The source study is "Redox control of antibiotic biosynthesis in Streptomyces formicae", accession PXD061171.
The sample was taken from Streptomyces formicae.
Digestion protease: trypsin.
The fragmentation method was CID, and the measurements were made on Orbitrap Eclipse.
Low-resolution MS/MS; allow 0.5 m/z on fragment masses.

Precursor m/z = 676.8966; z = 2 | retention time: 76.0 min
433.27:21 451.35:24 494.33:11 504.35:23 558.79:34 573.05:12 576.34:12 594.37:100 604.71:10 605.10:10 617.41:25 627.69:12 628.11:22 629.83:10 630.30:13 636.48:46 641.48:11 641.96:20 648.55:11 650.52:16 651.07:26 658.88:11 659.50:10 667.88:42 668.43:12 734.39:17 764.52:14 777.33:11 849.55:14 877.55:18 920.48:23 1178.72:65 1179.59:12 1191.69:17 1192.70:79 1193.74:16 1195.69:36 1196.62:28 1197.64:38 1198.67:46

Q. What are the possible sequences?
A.
1) (tmtpro)-QALFLSVDR: 0.99

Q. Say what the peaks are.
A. 849.55 y7 | 920.48 y8 | 433.27 b1 | 504.35 b2 | 617.41 b3 | 764.52 b4 | 877.55 b5 | 1178.72 b8 | 667.88 prec-H2O++ | 1179.59 b8 isotope

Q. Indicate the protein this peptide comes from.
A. Oligopeptide ABC transporter, periplasmic oligopeptide-binding protein OppA (KY5_5861c, A0A291QGP2), residues 338 to 346.

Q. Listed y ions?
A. y7 and y8.

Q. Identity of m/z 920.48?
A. m/z 920.48 is assigned as y8, that is, the last 8 residues (ALFLSVDR), charge 1+.

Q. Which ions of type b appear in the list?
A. b1, b2, b3, b4, b5 and b8.